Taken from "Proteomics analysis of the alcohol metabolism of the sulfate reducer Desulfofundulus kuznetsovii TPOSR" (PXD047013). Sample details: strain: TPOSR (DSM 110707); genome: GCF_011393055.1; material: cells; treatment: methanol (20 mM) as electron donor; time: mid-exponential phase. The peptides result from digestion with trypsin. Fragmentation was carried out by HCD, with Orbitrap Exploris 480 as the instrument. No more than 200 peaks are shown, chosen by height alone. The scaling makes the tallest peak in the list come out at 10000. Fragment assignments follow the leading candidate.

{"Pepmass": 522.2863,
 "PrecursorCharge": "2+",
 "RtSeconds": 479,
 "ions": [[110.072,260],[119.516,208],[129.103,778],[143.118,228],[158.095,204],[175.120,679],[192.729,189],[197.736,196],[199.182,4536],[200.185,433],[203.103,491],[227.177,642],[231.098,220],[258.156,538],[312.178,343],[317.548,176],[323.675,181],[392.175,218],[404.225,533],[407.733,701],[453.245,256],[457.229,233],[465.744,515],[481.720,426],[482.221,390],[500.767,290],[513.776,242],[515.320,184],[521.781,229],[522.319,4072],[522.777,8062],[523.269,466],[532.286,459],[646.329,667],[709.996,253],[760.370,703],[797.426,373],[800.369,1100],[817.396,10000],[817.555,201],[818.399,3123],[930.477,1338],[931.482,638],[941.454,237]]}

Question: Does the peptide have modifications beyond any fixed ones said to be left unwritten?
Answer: None.

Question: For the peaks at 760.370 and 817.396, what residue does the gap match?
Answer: The residue matching the gap of 57.026 is glycine (G), residue mass 57.021.

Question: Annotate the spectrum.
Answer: y1 +R = 175.12 | y3 +TQ = 404.23 | y4 +Q = 532.29 | y5 +N = 646.33 | y6 +N = 760.37 | y7 +G = 817.40 | y8 +I = 930.48 | y8 2+ = 465.74 | b2 +II = 227.18 | y1-NH3 = 158.10 | y7-NH3 = 800.37 | y8-NH3 2+ = 457.23 | a2 = 199.18 | precursor-NH3 2+ = 513.78 | a2 isotope = 200.19 | y7 isotope = 818.40 | y8 isotope = 931.48

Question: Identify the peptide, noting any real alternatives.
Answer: {"IIGNNQTQR": "99%"}

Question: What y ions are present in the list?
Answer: y1, y3, y4, y5, y6, y7 and y8.

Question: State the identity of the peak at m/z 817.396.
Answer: m/z 817.396 is assigned as y7, that is, the last 7 residues (GNNQTQR), charge 1+.

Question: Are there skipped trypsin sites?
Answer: Zero missed sites.

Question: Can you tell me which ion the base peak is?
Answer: mz=817.396; ion=y7; description=the last 7 residues (GNNQTQR), charge 1+